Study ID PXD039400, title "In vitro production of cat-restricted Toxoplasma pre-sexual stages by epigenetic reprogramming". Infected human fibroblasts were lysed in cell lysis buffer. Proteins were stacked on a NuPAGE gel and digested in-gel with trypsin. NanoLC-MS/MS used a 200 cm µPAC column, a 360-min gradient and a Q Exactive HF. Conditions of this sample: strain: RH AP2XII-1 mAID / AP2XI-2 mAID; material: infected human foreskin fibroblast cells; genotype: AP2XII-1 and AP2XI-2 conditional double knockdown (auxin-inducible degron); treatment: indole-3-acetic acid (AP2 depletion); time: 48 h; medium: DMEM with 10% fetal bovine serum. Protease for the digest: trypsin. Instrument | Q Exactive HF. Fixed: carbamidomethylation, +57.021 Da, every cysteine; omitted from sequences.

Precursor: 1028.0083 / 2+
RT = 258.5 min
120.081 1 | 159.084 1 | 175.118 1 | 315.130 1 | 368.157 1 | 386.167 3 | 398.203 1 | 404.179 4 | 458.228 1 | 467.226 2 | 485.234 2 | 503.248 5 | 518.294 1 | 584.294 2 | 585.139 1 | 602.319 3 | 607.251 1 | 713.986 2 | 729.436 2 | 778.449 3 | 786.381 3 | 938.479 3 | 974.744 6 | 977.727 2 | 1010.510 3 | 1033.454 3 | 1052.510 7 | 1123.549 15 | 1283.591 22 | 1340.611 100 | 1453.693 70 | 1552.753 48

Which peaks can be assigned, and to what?
m/z 175.118: y1
m/z 518.294: y4
m/z 778.449: y6
m/z 938.479: y7
m/z 1052.510: y8
m/z 1123.549: y9
m/z 1283.591: y10
m/z 1340.611: y11
m/z 1453.693: y12
m/z 1552.753: y13
m/z 404.179: b5
m/z 503.248: b6
m/z 602.319: b7
m/z 315.130: b4-H2O
m/z 386.167: b5-H2O
m/z 485.234: b6-H2O
m/z 120.081: imm F

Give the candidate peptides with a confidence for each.
#1 SSSAAVVLGCANCFLELTR [high]

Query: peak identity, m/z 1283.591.
It is y10 at m/z 1283.591: the last 10 residues (CANCFLELTR), charge 1+.

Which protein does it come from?
Beta-adaptin-like protein, putative (BN1205_080390, A0A0F7V6L4, Toxoplasma gondii), residues 283 to 301; the same sequence is also encoded elsewhere (other genes: 1).

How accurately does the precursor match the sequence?
The expected m/z is 1028.0035, making the error +4.6 ppm.